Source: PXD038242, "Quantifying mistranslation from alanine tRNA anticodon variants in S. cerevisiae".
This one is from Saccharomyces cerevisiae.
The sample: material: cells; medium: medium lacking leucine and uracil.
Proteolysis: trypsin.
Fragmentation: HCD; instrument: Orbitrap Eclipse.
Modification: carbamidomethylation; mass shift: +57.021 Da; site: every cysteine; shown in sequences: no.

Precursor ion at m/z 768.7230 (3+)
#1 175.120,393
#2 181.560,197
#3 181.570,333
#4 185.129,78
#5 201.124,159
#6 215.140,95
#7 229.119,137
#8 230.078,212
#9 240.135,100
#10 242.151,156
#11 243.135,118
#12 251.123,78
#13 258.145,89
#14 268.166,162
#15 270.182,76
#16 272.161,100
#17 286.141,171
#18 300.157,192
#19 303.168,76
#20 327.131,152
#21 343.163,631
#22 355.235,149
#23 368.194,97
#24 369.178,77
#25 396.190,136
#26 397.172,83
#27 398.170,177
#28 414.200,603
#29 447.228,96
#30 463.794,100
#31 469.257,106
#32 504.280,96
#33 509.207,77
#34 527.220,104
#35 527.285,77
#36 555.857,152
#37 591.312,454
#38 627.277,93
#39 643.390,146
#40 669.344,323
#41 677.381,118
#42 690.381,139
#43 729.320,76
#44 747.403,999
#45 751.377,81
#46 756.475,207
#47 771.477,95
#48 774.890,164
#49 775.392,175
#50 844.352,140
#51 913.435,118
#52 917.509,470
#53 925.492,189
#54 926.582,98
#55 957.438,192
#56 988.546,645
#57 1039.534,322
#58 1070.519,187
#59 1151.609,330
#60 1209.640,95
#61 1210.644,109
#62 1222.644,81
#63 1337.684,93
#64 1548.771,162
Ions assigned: 175.120 (y1) | 185.129 (int(LA)) | 201.124 (int(SI)) | 215.140 (int(IT)) | 229.119 (int(DL)) | 230.078 (b2) | 242.151 (int(AK[Acetyl])) | 243.135 (int(IE)) | 272.161 (int(ITG)) | 300.157 (int(DLA)) | 327.131 (int(PDN)) | 343.163 (b3) | 396.190 (b4-H2O) | 397.172 (b4-NH3) | 398.170 (int(APDN)) | 414.200 (b4) | 504.280 (y4) | 527.285 (b5) | 591.312 (y5) | 690.381 (y6) | 747.403 (y7) | 774.890 (y14++) | 775.392 (y14++ isotope) | 917.509 (y8) | 988.546 (y9) | 1151.609 (y10) | 1222.644 (y11) | 1548.771 (y14)
Likeliest peptide: NDLAITGAPDNAYAK[Acetyl]GVSSIER [near certain]
Matched intensity: 59% | Backbone bonds with an ion: 14 of 21 | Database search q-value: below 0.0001 | Species: Saccharomyces cerevisiae | Residues whose order the peaks leave open: N1-D2, T6-A8, P9-N11, S19-E21